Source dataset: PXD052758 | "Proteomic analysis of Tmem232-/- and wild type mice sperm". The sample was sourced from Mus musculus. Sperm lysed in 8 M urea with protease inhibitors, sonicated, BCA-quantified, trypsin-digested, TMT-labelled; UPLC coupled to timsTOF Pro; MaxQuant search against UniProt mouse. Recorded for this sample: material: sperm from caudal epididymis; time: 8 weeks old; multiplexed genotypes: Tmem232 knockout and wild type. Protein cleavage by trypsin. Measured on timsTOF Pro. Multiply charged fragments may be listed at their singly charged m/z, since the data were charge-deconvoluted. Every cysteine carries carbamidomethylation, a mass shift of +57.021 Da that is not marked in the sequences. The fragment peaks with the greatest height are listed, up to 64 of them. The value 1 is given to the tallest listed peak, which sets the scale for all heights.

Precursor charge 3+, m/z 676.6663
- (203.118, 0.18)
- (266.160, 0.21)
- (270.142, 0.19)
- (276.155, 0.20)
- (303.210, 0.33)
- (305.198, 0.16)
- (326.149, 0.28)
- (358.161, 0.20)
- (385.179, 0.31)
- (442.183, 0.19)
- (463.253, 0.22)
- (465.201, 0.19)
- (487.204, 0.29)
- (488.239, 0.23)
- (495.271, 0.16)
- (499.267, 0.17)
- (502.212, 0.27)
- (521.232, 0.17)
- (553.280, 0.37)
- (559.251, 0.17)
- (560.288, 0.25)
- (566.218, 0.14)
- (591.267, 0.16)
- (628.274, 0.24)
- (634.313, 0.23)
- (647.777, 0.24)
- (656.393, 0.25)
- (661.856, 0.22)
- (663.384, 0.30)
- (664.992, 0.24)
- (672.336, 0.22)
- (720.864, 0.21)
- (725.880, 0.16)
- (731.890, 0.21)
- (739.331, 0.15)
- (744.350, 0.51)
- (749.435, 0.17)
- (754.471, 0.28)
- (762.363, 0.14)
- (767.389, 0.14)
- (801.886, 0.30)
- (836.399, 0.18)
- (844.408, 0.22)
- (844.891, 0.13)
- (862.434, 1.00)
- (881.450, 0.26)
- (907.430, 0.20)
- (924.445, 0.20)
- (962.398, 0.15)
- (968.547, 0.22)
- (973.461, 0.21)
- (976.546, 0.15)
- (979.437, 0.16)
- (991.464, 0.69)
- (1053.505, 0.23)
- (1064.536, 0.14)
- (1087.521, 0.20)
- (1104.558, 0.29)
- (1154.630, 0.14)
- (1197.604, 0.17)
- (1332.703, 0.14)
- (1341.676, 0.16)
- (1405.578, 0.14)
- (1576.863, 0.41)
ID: QVLSFDAYLEDEISDKR
Certainty: 0.90
Chemical formula: C89H138N22O32
Theoretical neutral mass: 2026.9848 Da
Stretches of unproven order: Q1-L3, S4-A7, D11-D15, K16-R17
Fragment ions: 303.210: y2 | 358.161: int(LED) | 487.204: int(LEDE) | 488.239: y4-NH3 | 634.313: y10^2+ | 672.336: b6-H2O | 744.350: b7-NH3 | 844.408: y14^2+ | 862.434: y7 | 907.430: b8-NH3 | 924.445: b8 | 973.461: y8-H2O | 991.464: y8 | 1087.521: y9-NH3 | 1104.558: y9